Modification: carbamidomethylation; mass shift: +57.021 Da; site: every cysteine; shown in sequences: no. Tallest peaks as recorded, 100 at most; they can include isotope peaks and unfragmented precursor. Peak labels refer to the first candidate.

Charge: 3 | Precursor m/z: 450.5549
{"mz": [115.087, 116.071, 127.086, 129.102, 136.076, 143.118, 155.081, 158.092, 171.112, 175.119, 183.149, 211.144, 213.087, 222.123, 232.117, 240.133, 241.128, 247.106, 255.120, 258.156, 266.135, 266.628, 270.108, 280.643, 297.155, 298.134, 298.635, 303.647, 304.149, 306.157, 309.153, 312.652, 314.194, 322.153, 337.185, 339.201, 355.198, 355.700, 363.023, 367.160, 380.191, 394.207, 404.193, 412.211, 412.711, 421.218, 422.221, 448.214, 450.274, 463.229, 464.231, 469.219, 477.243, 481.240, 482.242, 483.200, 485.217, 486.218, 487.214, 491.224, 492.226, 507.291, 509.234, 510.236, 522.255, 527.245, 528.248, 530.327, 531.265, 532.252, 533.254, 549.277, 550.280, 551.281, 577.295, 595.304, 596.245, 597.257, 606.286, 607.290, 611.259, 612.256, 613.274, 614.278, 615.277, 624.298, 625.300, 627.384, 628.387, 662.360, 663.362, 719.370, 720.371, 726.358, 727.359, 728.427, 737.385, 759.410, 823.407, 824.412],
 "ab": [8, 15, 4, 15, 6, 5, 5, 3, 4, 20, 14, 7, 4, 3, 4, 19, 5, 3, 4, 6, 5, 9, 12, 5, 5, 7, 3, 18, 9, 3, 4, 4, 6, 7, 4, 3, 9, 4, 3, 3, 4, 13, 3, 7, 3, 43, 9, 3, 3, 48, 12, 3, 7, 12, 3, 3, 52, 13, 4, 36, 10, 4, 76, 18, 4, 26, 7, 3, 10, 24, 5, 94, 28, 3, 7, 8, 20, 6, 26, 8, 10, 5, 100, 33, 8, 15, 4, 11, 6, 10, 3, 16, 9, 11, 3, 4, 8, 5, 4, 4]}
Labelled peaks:
mz,ion
175.12,y1
322.15,y2
485.22,y3
613.27,y4
726.36,y5
823.41,y6
527.25,b5
624.30,b6
312.65,b6++
737.39,b7
158.09,y1-NH3
258.16,y2-CH4SO
421.22,y3-CH4SO
549.28,y4-CH4SO
596.25,y4-NH3
662.36,y5-CH4SO
759.41,y6-CH4SO
240.13,b2-H2O
297.16,b3-H2O
394.21,b4-H2O
509.23,b5-H2O
255.12,b5-H2O++
606.29,b6-H2O
303.65,b6-H2O++
719.37,b7-H2O
127.09,int GP-CO
155.08,int GP
183.15,int PL-CO
211.14,int PL
213.09,int PD
270.11,int GPD
339.20,int PLQ
367.16,int GPDP
551.28,int PDPLQ
136.08,imm Y
304.15,b6-H2O++ iso1
422.22,y3-CH4SO iso1
486.22,y3 iso1
510.24,b5-H2O iso1
528.25,b5 iso1
550.28,y4-CH4SO iso1
607.29,b6-H2O iso1
614.28,y4 iso1
615.28,y4 iso2
625.30,b6 iso1
663.36,y5-CH4SO iso1
720.37,b7-H2O iso1
727.36,y5 iso1
824.41,y6 iso1
Best hit: EKGPDPLQYM[Oxidation]R
Confidence: secure
Molecular formula: C58H92N16O19S; Explained intensity: 68%; Backbone bonds with an ion: 6 of 10

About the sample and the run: The sample originates from Homo sapiens. Enzyme: trypsin. These are HCD spectra.